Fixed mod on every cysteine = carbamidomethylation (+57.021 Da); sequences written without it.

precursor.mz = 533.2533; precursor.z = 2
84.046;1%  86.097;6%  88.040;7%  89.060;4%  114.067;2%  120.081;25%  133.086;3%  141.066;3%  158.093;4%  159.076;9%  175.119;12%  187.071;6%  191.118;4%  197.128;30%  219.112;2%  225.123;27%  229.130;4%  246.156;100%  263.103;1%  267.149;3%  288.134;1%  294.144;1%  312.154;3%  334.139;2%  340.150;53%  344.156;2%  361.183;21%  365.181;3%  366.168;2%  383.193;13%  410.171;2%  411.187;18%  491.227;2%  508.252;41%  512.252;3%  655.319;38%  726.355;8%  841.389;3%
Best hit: [Gln->pyro-Glu]-QLDAFFDAR (0.99)
PTMs: cyclisation to pyroglutamate on the N-terminus
Molecular formula: C49H68N12O15
Monoisotopic mass: 1064.4927 Da
Error: -0.6 ppm
Protein match: 4-aminobutyrate aminotransferase (BJF96_g9582, A0A2J8CPC2)
Protein positions: 24-32
Taxon: Verticillium dahliae
Stretches of unproven order: Q1-L2
Peak assignments: 175.119 -> y1 +R; 246.156 -> y2 +A; 361.183 -> y3 +D; 508.252 -> y4 +F; 655.319 -> y5 +F; 726.355 -> y6 +A; 841.389 -> y7 +D; 225.123 -> b2 +[Gln->pyro-Glu]-QL; 340.150 -> b3 +D; 411.187 -> b4 +A; 158.093 -> y1-NH3; 229.130 -> y2-NH3; 344.156 -> y3-NH3; 491.227 -> y4-NH3; 84.046 -> a1; 197.128 -> a2; 312.154 -> a3; 383.193 -> a4; 159.076 -> int DA-CO; 187.071 -> int DA; 191.118 -> int AF-CO; 219.112 -> int AF; 263.103 -> int FD; 334.139 -> int DAF; 410.171 -> int FFD; 86.097 -> immonium L/I; 88.040 -> immonium D; 120.081 -> immonium F

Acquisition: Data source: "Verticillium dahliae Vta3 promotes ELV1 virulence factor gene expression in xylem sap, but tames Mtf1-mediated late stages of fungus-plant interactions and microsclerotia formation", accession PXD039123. The sample derives from Verticillium dahliae JR2. Sample conditions: strain: JR2; material: mycelium; medium: potato dextrose medium; time: 5 days growth; extract: GFP-Trap pull-down eluate. Peptides were generated by digestion with trypsin. Run on Q Exactive HF. Fragments with a clear isotope pattern were recalculated as singly charged ions.